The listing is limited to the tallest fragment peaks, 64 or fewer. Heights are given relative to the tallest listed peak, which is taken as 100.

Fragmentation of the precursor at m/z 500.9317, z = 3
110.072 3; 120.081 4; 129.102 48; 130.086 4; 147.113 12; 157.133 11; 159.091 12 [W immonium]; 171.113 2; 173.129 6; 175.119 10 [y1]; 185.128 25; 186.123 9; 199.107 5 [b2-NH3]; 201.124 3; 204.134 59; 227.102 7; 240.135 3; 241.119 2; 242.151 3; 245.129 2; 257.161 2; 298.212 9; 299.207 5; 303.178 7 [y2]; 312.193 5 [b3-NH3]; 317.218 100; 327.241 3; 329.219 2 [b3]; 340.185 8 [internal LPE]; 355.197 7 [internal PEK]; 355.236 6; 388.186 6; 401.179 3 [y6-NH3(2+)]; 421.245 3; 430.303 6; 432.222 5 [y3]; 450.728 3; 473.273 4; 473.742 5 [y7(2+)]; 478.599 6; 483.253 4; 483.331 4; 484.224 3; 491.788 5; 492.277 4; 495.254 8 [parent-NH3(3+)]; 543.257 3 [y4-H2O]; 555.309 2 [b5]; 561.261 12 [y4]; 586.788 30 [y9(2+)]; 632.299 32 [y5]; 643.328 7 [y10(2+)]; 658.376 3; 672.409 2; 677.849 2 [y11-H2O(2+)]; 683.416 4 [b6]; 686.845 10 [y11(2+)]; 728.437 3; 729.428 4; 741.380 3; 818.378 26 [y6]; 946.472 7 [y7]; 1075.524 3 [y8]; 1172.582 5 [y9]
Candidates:
#1 KSLPEKWAEEQR (confidence 99%)
PTMs: none
Molecular formula: C66H105N19O21
Theoretical neutral mass: 1499.7732 Da
Intensity explained: 36%
Bond coverage: 11 of 11
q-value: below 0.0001
Species: Akkermansia muciniphila
Order not fixed by the main ion series: none

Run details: Sample species: Akkermansia muciniphila ATCC BAA-835. Sample conditions: strain: MucT (ATCC BAA-835); material: cells; medium: basal medium; treatment: vehicle control; time: 12 h. Digestion protease: trypsin. Measured on Orbitrap Exploris 480 (HCD).